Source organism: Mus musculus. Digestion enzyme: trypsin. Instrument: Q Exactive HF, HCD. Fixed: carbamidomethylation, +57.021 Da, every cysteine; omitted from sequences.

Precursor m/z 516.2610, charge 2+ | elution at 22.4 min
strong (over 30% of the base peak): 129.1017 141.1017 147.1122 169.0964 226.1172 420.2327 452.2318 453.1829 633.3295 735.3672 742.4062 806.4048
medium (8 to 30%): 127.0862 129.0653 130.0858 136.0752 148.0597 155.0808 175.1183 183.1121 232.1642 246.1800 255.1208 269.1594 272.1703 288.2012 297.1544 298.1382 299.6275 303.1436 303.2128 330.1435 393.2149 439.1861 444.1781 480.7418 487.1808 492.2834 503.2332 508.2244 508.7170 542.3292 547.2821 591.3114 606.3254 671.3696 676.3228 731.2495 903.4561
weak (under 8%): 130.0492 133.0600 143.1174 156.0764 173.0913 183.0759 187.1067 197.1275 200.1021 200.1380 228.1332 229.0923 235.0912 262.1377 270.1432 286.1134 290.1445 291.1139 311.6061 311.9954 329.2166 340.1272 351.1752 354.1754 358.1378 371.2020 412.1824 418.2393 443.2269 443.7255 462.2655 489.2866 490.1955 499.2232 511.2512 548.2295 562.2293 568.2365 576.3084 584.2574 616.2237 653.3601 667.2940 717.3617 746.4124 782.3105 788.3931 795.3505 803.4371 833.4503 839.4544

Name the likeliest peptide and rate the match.
AGPAENVM[Oxidation]VK
Conf.: secure

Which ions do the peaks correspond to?
129.0653	b2
129.1017	y1-H2O
130.0858	y1-NH3
147.1122	y1
226.1172	b3
246.1800	y2
269.1594	a4
297.1544	b4
298.1382	internal PAE
329.2166	y3-CH4SO
393.2149	y3
412.1824	internal PAEN
420.2327	y8-CH4SO^2
443.2269	y8-H2O^2
443.7255	y8-H2O^2+i
452.2318	y8^2
480.7418	y9^2
490.1955	internal ENVM[Oxidation]
492.2834	y4
511.2512	internal PAENV
542.3292	y5-CH4SO
606.3254	y5
671.3696	y6-CH4SO
717.3617	y6-H2O
735.3672	y6
742.4062	y7-CH4SO
788.3931	y7-H2O
806.4048	y7
839.4544	y8-CH4SO
903.4561	y8

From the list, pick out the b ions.
b2, b3 and b4.